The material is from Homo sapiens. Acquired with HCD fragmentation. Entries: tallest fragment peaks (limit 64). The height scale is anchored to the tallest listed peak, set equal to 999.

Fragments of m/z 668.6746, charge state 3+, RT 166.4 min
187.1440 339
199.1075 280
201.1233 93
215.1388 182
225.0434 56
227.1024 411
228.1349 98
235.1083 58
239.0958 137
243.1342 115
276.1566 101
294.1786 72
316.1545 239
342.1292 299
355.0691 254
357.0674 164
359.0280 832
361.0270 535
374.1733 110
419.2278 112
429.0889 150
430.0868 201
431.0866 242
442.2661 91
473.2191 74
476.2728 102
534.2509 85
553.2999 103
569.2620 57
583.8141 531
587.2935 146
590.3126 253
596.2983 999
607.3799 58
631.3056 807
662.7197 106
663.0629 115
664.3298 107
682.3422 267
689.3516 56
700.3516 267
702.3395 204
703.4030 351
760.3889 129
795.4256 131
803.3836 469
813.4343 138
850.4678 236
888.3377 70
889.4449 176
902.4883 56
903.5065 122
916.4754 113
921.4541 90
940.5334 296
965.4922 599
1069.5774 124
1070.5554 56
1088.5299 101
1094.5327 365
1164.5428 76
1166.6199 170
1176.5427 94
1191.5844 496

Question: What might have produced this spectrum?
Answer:
1) TLQ[Deamidated]ELGGLPEDFLNSLEK | 0.99

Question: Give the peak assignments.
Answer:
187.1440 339 a2
199.1075 280 ?
201.1233 93 ?
215.1388 182 b2
225.0434 56 ?
227.1024 411 ?
228.1349 98 internal LGG
235.1083 58 ?
239.0958 137 ?
243.1342 115 ?
276.1566 101 y2
294.1786 72 ?
316.1545 239 ?
342.1292 299 internal PED
355.0691 254 ?
357.0674 164 ?
359.0280 832 ?
361.0270 535 ?
374.1733 110 ?
419.2278 112 ?
429.0889 150 ?
430.0868 201 ?
431.0866 242 ?
442.2661 91 ?
473.2191 74 b4
476.2728 102 y4
534.2509 85 ?
553.2999 103 ?
569.2620 57 ?
583.8141 531 ?
587.2935 146 y10-H2O++
590.3126 253 y5
596.2983 999 y10++
607.3799 58 ?
631.3056 807 ?
662.7197 106 ?
663.0629 115 ?
664.3298 107 ?
682.3422 267 b7-H2O
689.3516 56 ?
700.3516 267 b7
702.3395 204 ?
703.4030 351 y6
760.3889 129 ?
795.4256 131 b8-H2O
803.3836 469 ?
813.4343 138 b8
850.4678 236 y7
888.3377 70 ?
889.4449 176 ?
902.4883 56 ?
903.5065 122 ?
916.4754 113 ?
921.4541 90 ?
940.5334 296 ?
965.4922 599 y8
1069.5774 124 ?
1070.5554 56 ?
1088.5299 101 ?
1094.5327 365 y9
1164.5428 76 ?
1166.6199 170 ?
1176.5427 94 ?
1191.5844 496 y10

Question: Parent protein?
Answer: Thimet oligopeptidase (THOP1, P52888), residues 192 to 209.

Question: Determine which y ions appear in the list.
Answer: y2, y4, y5, y6, y7, y8, y9 and y10.